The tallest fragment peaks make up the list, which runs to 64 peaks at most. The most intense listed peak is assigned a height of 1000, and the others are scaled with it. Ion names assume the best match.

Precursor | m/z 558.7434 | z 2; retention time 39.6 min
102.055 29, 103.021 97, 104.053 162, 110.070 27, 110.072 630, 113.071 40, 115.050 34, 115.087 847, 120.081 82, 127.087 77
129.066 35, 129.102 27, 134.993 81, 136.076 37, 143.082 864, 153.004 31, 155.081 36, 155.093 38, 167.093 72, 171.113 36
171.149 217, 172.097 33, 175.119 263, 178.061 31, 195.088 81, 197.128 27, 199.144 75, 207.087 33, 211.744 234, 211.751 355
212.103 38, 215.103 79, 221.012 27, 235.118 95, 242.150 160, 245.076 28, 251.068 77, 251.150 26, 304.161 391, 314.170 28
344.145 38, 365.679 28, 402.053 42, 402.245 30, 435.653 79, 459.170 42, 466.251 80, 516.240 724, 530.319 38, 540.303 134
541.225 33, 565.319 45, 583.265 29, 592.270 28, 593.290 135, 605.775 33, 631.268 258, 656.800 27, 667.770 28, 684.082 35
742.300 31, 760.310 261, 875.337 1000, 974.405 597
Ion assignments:
175.119 y1 +R
304.161 y2 +E
516.240 y4 +PD
631.268 y5 +D
760.310 y6 +E
875.337 y7 +D
974.405 y8 +V
143.082 b1 +[+43.0058]-V
242.150 b2 +V
742.300 y6-H2O
115.087 a1
215.103 VD internal
245.076 DE internal
344.145 VDE internal
459.170 VDED internal
102.055 immonium E
Likeliest peptide: [+43.0058]-VVDEDPDER - confident, 99%
Modified residues: carbamylation on the N-terminus
Formula: C44H69N13O21
Precursor error: -0.8 ppm
Bond coverage: 7 of 8
Species: Homo sapiens
Precursor neutral mass: 1115.472 Da
Order taken from the database: P6-D7

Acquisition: Source organism: Homo sapiens. Digested with trypsin. The data were collected using HCD fragmentation.